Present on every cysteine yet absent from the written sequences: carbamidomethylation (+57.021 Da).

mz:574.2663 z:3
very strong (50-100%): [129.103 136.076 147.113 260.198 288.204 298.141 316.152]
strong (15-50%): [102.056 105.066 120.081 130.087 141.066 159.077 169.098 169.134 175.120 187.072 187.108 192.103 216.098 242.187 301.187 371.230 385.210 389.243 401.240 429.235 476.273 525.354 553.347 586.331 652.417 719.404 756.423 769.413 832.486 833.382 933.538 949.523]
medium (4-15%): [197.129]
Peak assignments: imm. E at 102.056; y1-H2O at 129.103; y1-NH3 at 130.087; imm. Y at 136.076; y1 at 147.113; a2 at 159.077; b2 at 187.072; y6 at 756.423
Peptide matches:
  ADDGYENTVCRPPVK [possible]
Precursor neutral mass: 1719.777 Da

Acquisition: Sample source (organism): Neurospora crassa. Conditions of this sample: strain: FGSC 2489; genotype: wild type; medium: Vogel's salts, pre-grown on 2% sucrose; treatment: cellobiose; dose: 0.5%; time: 2 minute. The digest was prepared with trypsin. The experiment used Q Exactive as its mass spectrometer.